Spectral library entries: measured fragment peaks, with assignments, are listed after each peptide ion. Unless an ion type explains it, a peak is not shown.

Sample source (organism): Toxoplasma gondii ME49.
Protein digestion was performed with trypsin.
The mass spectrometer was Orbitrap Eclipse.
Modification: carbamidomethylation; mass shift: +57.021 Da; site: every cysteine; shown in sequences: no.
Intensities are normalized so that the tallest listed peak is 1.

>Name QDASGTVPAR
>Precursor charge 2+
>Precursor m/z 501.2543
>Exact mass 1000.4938
84.044[0.180] [imm(Q-NH3)] 101.071[0.249] [a(1)] 175.119[0.331] [y(1)] 216.097[0.089] [a(2)]
226.083[0.169] [b(2)-H2O] 227.067[0.086] [b(2)-NH3] 244.093[0.143] [b(2)] 298.103[0.098] [b(3)-NH3]
315.130[0.060] [b(3)] 326.182[0.133] [y(3)-NH3] 343.209[0.555] [y(3)] 385.135[0.067] [b(4)-NH3]
442.277[0.175] [y(4)] 492.250[1.000] [prec-H2O++] 543.324[0.174] [y(5)] 600.347[0.505] [y(6)]
669.370[0.069] [y(7)-H2O] 687.379[0.513] [y(7)] 758.416[0.526] [y(8)] 873.447[0.188] [y(9)]
//
Confidence: 0.99